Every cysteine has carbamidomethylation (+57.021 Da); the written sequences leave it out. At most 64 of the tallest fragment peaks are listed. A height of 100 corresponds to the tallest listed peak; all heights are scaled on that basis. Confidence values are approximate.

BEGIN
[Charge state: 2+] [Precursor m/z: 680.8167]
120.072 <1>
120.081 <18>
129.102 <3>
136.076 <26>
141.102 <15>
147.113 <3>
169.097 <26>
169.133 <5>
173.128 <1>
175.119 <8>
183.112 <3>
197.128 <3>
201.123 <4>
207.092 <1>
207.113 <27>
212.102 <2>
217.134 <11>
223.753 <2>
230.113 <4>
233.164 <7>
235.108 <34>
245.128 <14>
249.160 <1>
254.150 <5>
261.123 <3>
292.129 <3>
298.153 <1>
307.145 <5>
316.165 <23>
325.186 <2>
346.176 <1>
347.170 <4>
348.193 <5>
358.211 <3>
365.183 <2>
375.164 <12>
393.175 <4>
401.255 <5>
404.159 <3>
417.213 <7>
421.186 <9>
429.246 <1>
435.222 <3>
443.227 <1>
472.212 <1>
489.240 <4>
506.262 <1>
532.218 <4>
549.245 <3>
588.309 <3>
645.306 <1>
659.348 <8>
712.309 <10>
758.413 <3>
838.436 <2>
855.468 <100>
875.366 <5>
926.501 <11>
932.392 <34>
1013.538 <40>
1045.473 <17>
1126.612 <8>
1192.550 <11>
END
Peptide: APFIGYYQNCK, probability 0.90
Modified residues: only the fixed ones; Molecular formula: C63H89N15O17S; Mass error: -6.8 ppm; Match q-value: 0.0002; Precursor neutral mass: 1359.619 Da; Order not fixed by the main ion series: none
Matched peaks:
* 147.113 = y(1) +K
* 307.145 = y(2) +C
* 421.186 = y(3) +N
* 549.245 = y(4) +Q
* 712.309 = y(5) +Y
* 875.366 = y(6) +Y
* 932.392 = y(7) +G
* 1045.473 = y(8) +I
* 1192.550 = y(9) +F
* 645.306 = y(10)^2+ +P
* 169.097 = b(2) +AP
* 316.165 = b(3) +F
* 429.246 = b(4) +I
* 129.102 = y(1)-H2O
* 404.159 = y(3)-NH3
* 532.218 = y(4)-NH3
* 298.153 = b(3)-H2O
* 141.102 = a(2)
* 401.255 = a(4)
* 358.211 = int PFI
* 120.081 = immonium F
* 136.076 = immonium Y

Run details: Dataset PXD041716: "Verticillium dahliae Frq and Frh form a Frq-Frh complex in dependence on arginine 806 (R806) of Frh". Source species: Verticillium dahliae JR2. Recorded for this sample: strain: JR2; material: mycelium; medium: simulated xylem medium; time: 2 days; extract: GFP pull-down eluate. Enzyme used for proteolysis: trypsin. Instrument of acquisition: Q Exactive HF. Fragment m/z values are singly charged equivalents where a charge could be assigned, and as recorded otherwise.